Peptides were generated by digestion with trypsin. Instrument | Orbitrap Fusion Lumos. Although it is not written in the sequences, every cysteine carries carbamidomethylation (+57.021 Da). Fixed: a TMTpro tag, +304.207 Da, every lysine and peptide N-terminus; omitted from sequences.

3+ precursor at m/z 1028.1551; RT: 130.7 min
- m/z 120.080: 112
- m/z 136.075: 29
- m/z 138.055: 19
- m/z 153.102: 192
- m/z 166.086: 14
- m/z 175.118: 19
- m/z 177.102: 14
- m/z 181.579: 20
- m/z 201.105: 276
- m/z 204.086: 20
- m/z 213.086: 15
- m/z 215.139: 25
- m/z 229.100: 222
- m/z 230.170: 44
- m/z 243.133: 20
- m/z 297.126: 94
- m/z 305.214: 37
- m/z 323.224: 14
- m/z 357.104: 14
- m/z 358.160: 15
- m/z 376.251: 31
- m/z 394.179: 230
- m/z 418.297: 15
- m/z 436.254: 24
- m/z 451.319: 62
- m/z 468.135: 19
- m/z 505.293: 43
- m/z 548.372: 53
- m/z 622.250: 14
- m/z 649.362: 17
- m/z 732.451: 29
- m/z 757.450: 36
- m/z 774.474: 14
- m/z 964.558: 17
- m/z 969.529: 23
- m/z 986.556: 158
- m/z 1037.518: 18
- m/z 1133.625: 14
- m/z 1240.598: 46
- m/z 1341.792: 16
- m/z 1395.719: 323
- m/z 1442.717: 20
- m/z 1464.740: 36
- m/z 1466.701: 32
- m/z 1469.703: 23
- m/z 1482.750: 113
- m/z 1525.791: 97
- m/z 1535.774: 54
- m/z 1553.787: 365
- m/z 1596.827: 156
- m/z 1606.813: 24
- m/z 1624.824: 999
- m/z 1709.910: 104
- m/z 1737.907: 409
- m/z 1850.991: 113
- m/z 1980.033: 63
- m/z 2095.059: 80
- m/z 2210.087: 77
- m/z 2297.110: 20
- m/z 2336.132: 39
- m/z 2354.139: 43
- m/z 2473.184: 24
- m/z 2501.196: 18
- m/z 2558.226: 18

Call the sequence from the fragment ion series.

Precursor: m/z 1028.1551; charge: 3+; neutral mass: 3081.443 Da.

Take water plus a proton (19.018) as the start and read the y series from the C-terminus:
y1 166.086: +147.068 = F
y2 297.126: +131.040 = M
y3 394.179: +97.053 = P
What remains between the final y ion and the whole peptide (MH+)? 2688.27 = a gap of unknown composition

b ladder from the N-terminus, baseline proton = 1.007:
b1 376.251: +375.244 = A with the terminal +304.21
b2 505.293: +129.042 = E
b4 774.474: +269.181 = a gap that may be L/I + R (this step gives no order)
b6 986.556: +212.082 = a gap that may be D + P (this step gives no order)
b7 1133.625: +147.069 = F
b9 1395.719: +262.094 = a gap that may be D + F, or M + M (this step gives no order)
b10 1482.750: +87.031 = S
b11 1553.787: +71.037 = A
b12 1624.824: +71.037 = A
b13 1737.907: +113.083 = L/I
b14 1850.991: +113.084 = L/I
b15 1980.033: +129.042 = E
b16 2095.059: +115.026 = D
b17 2210.087: +115.028 = D
b18 2297.110: +87.023 = S
b19 2354.139: +57.029 = G
b20 2501.196: +147.057 = F
b21 2558.226: +57.030 = G

Given the precursor mass, the b ion at 2558.226 and the y ion at 394.179 break bonds that are 131.05 apart: M

Result: AE[gap 269.181][gap 212.082]F[gap 262.094]SAALLEDDSGFGMPMF, incomplete where a mass is shown. Mass does not tell L from I, so L stands for either.

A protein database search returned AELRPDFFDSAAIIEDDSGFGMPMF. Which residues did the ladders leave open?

Gap 269.181 -> LR (269.185)
Gap 212.082 -> PD (212.080)
Gap 262.094 -> FD (262.095)
The whole peptide comes to 3081.442 Da, against 3081.443 measured.

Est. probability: 99%
Peaks accounted for:
b12 1624.824
b13 1737.907
b11 1553.787
b9 1395.719
internal MP-CO 201.105
y3 394.179
internal MP 229.100
b6 986.556
a12 1596.827
b10 1482.750
b14 1850.991
imm(F) 120.080
a13 1709.910
a11 1525.791
y2 297.126
b16 2095.059
b17 2210.087
b15 1980.033
b11-H2O 1535.774
b19 2354.139
b2 505.293
b19-H2O 2336.132
cleaved tag 305.214
b10-H2O 1464.740
b4-NH3 757.450
b1 376.251
internal EL-CO 215.139
b12-H2O 1606.813
b6-NH3 969.529
internal EL 243.133
b18 2297.110
b21 2558.226
b20 2501.196
internal PD 213.086
internal IED 358.160
b4 774.474
internal PDFFD 622.250
y1 166.086
b7 1133.625